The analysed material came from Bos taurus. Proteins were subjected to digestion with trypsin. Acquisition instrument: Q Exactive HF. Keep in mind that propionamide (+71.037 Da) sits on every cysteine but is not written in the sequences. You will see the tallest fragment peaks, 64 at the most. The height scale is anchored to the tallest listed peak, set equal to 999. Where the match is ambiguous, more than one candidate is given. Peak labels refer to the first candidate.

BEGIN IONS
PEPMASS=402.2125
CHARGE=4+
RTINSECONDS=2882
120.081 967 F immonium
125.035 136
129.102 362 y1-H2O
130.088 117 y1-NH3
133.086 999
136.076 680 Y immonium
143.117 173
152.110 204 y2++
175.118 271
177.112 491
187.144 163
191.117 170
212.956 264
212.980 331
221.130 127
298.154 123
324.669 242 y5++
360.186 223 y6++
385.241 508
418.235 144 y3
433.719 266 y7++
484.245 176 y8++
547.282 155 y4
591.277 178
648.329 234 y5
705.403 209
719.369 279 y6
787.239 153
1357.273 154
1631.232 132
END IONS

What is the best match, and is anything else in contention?
#1 KLFYSTFATEDRK - 0.99

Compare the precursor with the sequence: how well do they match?
Error in ppm: +0.6 (calculated m/z 402.2122).

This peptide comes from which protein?
Enoyl-CoA hydratase, mitochondrial (ECHS1, Q58DM8), residues 261 to 273.

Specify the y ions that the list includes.
y2, y3, y4, y5, y6, y7 and y8.

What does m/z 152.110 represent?
The signal at m/z 152.110 is annotated y2++: the last 2 residues (RK), charge 2+.